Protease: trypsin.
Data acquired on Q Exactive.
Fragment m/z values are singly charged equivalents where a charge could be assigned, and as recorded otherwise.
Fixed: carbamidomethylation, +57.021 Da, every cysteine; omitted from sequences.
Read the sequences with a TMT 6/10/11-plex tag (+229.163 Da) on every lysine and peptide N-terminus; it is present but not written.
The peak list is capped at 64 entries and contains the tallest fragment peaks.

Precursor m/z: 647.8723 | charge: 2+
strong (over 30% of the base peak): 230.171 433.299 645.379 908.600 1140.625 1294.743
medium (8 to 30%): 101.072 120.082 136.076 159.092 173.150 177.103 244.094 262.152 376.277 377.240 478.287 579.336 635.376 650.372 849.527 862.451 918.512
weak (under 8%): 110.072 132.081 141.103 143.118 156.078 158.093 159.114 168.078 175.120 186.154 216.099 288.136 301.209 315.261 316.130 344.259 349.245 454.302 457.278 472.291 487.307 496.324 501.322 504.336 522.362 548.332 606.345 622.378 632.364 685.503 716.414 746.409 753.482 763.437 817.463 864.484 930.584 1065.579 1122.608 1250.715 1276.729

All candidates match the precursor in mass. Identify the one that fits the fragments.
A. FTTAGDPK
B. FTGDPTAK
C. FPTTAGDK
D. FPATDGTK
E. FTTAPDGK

E; FTTAPDGK.

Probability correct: 99%
Fragment matches: immonium F (120.08), cleaved tag (230.17), a1 (349.25), y1 (376.28), b1 (377.24), y2 (433.30), b2 (478.29), b3 (579.34), a4 (622.38), b4-H2O (632.36), y4 (645.38), b4 (650.37), y5 (716.41), y6 (817.46), b6 (862.45), y7 (918.51), prec (1294.74)